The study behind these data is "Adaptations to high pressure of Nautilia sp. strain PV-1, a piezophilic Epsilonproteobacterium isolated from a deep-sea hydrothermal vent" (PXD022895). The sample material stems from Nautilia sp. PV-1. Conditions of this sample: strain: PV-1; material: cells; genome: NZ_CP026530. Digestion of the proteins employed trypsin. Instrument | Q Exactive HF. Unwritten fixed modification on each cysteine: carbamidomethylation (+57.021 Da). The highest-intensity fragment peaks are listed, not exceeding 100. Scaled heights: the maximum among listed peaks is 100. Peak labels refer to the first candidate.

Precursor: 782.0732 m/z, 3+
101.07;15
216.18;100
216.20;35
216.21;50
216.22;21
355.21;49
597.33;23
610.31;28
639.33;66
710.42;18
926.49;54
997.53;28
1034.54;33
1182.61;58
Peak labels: b5 at 639.33, y11 at 1182.61, y8 at 926.49, y3 at 355.21, b10 at 1034.54, b12²⁺ at 610.31, y9 at 997.53, y5 at 597.33, y6 at 710.42, imm Q at 101.07
Ranked matches:
1) IM[Oxidation]IHQPLGGAQGQATDIEIHAK: high
Mods: oxidation on M2
Formula: C101H166N30O32S
Matched intensity: 64%
From protein: ATP-dependent Clp protease proteolytic subunit (clpP, B9L6X3)
Location: 121-142
Residues the ladder does not order: I1-Q5, P6-A10, T15-D16, E18-I19, H20-K22